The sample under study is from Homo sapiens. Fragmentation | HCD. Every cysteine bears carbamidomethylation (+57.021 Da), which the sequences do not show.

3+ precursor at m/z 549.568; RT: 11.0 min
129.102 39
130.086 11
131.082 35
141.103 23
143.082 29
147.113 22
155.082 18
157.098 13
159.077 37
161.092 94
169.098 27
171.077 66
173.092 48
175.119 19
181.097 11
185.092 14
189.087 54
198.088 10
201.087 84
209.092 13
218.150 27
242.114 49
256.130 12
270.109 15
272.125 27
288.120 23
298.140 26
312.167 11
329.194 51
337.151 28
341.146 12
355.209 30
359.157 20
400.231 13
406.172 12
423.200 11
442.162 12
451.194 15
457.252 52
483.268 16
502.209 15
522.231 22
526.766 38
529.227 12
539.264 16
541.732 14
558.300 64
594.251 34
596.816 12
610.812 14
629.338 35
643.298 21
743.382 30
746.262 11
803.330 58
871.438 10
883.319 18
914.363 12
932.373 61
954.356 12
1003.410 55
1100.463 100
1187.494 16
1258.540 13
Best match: TSAEASPAECCQHAK
How sure: firm, 99%
Elemental formula: C64H103N21O26S2 | Monoisotopic mass: 1645.6825 Da | From protein: GTPase-activating protein and VPS9 domain-containing protein 1 (GAPVD1, Q14C86) | Position in protein: 61-75 | Taxon: Homo sapiens | Precursor neutral mass: 1645.682 Da | Order taken from the database: T1-S2, A3-E4
Peaks accounted for: 129.102 = y1-18, 130.086 = y1-17, 131.082 = SA-28 internal, 141.103 = PA-28 internal, 147.113 = y1, 157.098 = SP-28 internal, 159.077 = SA internal, 161.092 = a2, 169.098 = PA internal, 171.077 = b2-18, 173.092 = AE-28 internal, 185.092 = SP internal, 189.087 = b2, 201.087 = AE internal, 218.150 = y2, 242.114 = b3-18, 256.130 = ASP internal, 270.109 = SAE-18 internal, 272.125 = AEA internal, 288.120 = SAE internal, 298.140 = PAE internal, 355.209 = y3, 359.157 = SAEA internal, 483.268 = y4, 502.209 = y8(2+), 529.227 = b6-18, 541.732 = y9-18(2+), 594.251 = y10(2+), 643.298 = y5, 746.262 = PAECCQ internal, 803.330 = y6, 914.363 = y7-18, 932.373 = y7, 1003.410 = y8, 1100.463 = y9, 1187.494 = y10, 1258.540 = y11